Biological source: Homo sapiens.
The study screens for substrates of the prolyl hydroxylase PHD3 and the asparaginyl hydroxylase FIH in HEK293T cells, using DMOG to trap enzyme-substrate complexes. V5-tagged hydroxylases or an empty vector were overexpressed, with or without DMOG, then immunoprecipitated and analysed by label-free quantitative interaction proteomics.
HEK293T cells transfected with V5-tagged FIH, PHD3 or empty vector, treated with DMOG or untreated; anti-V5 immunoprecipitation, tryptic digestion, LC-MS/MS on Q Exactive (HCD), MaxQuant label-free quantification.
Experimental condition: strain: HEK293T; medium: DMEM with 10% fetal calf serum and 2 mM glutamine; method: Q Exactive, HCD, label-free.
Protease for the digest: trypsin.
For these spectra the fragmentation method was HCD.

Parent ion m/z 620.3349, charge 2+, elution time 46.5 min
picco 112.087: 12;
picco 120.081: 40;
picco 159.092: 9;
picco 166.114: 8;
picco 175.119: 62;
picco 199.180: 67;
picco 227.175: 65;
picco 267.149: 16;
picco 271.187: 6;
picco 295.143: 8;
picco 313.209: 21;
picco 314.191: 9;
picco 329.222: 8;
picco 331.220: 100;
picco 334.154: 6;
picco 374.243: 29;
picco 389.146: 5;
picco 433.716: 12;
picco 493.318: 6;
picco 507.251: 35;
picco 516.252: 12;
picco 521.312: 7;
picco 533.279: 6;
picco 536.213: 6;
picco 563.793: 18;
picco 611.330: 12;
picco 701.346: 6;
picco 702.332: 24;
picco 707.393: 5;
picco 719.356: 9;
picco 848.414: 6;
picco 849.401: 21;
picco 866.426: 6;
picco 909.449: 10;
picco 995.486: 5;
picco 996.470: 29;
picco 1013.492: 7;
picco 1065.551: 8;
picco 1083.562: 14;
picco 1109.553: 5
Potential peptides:
1. LLFFWSDRR, almost certain, 99%
Mods: none | Elemental formula: C60H86N16O13 | Backbone bonds with an ion: 7 of 8 | Stretches of unproven order: S6-D7
Fragment assignments:
picco 112.087: 12 Imm-R-NH3;
picco 120.081: 40 Imm-F;
picco 159.092: 9 Imm-W;
picco 166.114: 8 ?;
picco 175.119: 62 y(1);
picco 199.180: 67 a(2);
picco 227.175: 65 b(2);
picco 267.149: 16 internal FF-CO;
picco 271.187: 6 ?;
picco 295.143: 8 internal FF;
picco 313.209: 21 y(2)-H2O;
picco 314.191: 9 y(2)-NH3;
picco 329.222: 8 ?;
picco 331.220: 100 y(2);
picco 334.154: 6 internal FW;
picco 374.243: 29 b(3);
picco 389.146: 5 internal WSD;
picco 433.716: 12 y(6)^2+;
picco 493.318: 6 a(4);
picco 507.251: 35 y(7)^2+;
picco 516.252: 12 y(4)-NH3;
picco 521.312: 7 b(4);
picco 533.279: 6 y(4);
picco 536.213: 6 internal FWSD;
picco 563.793: 18 y(8)^2+;
picco 611.330: 12 prec-H2O^2+;
picco 701.346: 6 y(5)-H2O;
picco 702.332: 24 y(5)-NH3;
picco 707.393: 5 b(5);
picco 719.356: 9 y(5);
picco 848.414: 6 y(6)-H2O;
picco 849.401: 21 y(6)-NH3;
picco 866.426: 6 y(6);
picco 909.449: 10 b(7);
picco 995.486: 5 y(7)-H2O;
picco 996.470: 29 y(7)-NH3;
picco 1013.492: 7 y(7);
picco 1065.551: 8 b(8);
picco 1083.562: 14 ?;
picco 1109.553: 5 y(8)-NH3